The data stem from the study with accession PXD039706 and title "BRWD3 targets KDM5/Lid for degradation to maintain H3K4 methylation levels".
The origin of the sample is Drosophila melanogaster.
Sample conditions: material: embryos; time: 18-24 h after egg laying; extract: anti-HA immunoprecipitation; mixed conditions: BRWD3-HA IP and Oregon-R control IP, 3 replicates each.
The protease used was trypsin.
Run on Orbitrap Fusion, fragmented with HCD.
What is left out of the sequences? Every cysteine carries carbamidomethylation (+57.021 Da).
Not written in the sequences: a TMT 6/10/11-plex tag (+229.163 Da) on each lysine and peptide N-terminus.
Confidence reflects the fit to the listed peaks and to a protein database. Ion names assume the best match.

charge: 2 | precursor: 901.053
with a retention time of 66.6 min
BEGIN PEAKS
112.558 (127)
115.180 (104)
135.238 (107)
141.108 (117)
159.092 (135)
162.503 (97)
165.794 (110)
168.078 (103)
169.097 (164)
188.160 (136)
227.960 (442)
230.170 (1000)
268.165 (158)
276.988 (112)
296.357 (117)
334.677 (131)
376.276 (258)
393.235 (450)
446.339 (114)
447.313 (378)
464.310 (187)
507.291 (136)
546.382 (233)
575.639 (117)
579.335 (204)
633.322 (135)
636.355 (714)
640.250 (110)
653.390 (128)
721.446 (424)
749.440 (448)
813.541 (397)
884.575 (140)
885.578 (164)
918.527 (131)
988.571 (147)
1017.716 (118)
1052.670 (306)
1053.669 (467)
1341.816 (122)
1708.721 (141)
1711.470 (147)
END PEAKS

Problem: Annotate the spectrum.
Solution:
y1	376.276
y2	447.313
y3	546.382
y6	813.541
y7	884.575
y9	1052.670
b1	393.235
b3	579.335
b4	636.355
b5	749.440
b8	988.571
a2	464.310
a5	721.446
internal-PA	169.097
internal-GIP	268.165
internal-PAAPAV	507.291
intact tag	230.170

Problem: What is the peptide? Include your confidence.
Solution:
  YVSGIPAAPAVVAK | 0.99